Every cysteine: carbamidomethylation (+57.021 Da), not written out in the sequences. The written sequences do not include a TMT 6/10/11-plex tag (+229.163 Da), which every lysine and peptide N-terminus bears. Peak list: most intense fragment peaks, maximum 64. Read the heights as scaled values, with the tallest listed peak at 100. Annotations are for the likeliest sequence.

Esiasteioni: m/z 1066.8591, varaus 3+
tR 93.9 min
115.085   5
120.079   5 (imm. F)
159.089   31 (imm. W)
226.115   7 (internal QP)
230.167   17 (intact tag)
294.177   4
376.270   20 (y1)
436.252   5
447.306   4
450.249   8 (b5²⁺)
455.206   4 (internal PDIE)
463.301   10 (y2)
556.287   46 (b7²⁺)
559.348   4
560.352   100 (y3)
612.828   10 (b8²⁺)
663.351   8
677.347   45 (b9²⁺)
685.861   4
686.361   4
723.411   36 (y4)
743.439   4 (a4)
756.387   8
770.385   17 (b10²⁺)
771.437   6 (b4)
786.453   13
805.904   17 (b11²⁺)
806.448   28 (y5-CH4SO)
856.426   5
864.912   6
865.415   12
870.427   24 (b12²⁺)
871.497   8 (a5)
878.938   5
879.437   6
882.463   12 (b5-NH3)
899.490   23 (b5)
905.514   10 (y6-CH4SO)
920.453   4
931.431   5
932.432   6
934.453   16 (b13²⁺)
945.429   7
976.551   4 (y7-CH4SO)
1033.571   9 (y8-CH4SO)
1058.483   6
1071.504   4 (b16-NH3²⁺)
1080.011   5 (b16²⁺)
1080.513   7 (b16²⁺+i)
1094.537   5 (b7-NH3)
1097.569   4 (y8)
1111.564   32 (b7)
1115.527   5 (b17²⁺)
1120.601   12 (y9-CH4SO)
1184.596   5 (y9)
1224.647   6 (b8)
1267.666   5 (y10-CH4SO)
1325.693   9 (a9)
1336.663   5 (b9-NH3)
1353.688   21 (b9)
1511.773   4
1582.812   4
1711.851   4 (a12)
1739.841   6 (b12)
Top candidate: ARQWQPDIEWAEQFSGAVM(ox)YPSK (99%)
Mods: oxidation on M19 | Chemical formula: C140[13C]8H218N34[15N]2O41S | Calculated monoisotopic mass: 3197.6010 Da | Intensity explained: 83% | Bonds covered: 17 of 22 | Observed mass: 3197.555 Da | Cleavage: one end was not made by the enzyme | Order not shown by the fragments: A1-W4, P6-D7, V18-M19

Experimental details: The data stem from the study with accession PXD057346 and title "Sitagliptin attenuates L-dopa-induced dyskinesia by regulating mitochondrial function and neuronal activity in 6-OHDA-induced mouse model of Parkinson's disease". Organism: Mus musculus. Conditions of this sample: run type: fraction series; material: striatum; mixed conditions: vehicle + L-dopa and sitagliptin + L-dopa; fraction: fraction 11. Digestion: trypsin. The fragmentation method was HCD, and the measurements were made on Orbitrap Exploris 240.